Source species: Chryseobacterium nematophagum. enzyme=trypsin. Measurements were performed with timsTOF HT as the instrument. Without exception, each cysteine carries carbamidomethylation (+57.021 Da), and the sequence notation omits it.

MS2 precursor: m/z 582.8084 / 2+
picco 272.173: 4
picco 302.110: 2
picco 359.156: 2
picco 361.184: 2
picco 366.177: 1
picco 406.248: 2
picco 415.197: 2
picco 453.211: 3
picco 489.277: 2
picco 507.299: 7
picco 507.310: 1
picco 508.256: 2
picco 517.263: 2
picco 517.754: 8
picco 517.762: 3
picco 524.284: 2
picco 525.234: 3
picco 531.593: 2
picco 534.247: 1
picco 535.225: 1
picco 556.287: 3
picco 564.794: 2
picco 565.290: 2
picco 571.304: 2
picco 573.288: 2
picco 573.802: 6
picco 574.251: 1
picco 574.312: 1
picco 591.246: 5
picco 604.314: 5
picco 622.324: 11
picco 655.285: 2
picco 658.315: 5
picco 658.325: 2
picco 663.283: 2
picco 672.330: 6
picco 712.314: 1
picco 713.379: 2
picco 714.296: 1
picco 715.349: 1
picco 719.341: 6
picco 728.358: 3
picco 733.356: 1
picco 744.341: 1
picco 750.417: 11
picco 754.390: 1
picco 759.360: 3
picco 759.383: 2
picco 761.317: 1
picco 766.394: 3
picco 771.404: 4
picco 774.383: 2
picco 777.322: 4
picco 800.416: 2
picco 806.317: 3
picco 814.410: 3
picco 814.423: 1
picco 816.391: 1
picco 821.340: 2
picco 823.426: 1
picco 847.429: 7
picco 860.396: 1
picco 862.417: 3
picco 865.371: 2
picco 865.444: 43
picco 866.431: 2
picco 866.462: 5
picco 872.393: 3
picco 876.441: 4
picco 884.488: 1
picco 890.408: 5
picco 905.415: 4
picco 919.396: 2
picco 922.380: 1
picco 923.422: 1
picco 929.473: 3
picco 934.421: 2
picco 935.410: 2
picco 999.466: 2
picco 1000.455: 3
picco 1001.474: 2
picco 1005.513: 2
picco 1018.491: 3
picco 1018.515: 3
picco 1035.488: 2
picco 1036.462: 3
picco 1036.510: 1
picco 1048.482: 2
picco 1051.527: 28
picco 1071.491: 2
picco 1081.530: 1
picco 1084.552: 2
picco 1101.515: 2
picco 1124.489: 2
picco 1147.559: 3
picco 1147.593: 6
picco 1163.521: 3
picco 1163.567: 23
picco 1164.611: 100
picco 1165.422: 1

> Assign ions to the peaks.
406.248 y3, 507.299 y4, 622.324 y5, 750.417 y6, 865.444 y7, 1051.527 y8, 415.197 b3, 658.315 b5, 759.360 b6, 890.408 b7, 1018.491 b8, 604.314 y5-H2O, 847.429 y7-H2O, 517.263 y8-H2O^2, 517.754 y8-NH3^2, 872.393 b7-H2O, 1001.474 b8-NH3, 272.173 a2, 862.417 a7, 573.802 prec-H2O^2, 1164.611 prec, 359.156 DKD internal, 517.762 y8-H2O^2 isotope

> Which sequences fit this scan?
1) LWDKDTMKK, probability 99%

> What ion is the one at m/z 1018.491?
Ion b8 is the peak at m/z 1018.491: the first 8 residues (LWDKDTMK), charge 1+.